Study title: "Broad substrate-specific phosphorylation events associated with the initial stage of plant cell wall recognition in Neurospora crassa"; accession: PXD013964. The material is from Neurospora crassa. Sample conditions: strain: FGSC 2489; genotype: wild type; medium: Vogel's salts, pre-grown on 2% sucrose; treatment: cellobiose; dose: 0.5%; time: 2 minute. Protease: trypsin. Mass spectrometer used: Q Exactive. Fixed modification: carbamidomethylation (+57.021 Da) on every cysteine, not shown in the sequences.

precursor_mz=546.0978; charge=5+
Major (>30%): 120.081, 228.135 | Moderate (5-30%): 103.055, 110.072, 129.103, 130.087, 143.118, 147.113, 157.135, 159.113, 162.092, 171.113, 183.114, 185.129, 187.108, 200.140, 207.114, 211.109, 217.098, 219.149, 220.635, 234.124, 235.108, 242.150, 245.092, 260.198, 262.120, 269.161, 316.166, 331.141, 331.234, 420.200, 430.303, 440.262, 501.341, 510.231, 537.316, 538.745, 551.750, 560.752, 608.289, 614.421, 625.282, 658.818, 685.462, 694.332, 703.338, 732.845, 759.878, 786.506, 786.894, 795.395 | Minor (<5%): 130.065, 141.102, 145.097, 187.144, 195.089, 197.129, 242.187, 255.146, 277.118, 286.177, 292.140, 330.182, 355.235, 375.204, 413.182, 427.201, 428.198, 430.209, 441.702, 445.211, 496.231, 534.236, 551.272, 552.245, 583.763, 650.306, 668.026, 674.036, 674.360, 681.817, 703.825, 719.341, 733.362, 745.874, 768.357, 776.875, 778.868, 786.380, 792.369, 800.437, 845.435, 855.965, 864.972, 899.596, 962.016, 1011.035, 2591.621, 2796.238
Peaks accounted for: 120.081 imm F, 228.135 b2, 110.072 imm H, 129.103 y1-H2O, 234.124 internal-NF-CO, 147.113 y1, 331.234 y3, 501.341 y5, 260.198 y2, 430.303 y4, 130.087 y1-NH3, 159.113 internal-SV-CO, 211.109 b2-NH3, 786.506 y8, 242.150 internal-AVA, 207.114 internal-FS-CO, 157.135 internal-AL-CO, 217.098 internal-FS-H2O, 262.120 internal-NF, 187.108 internal-SV, 171.113 internal-AV, 795.395 b15^2+, 614.421 y6, 235.108 internal-FS, 143.118 internal-AV-CO, 185.129 internal-AL, 685.462 y7, 200.140 a2, 420.200 internal-PGHQ, 292.140 internal-PGH, 855.965 y17-NH3^2+, 355.235 internal-ALAV, 786.380 b15-H2O^2+, 899.596 y9, 195.089 internal-GH, 375.204 b3, 242.187 y2-H2O, 286.177 internal-ITA, 445.211 b4-NH3
Best candidate: INFSVFPGHQGGPHNHTITALAVALK (high)
Calculated mass: 2725.4453 Da
Matched intensity: 62%
Bonds covered: 12 of 25
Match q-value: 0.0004
Organism: Neurospora crassa
Observed mass: 2725.453 Da
Stretches of unproven order: I1-N2, S4-N15, H16-T17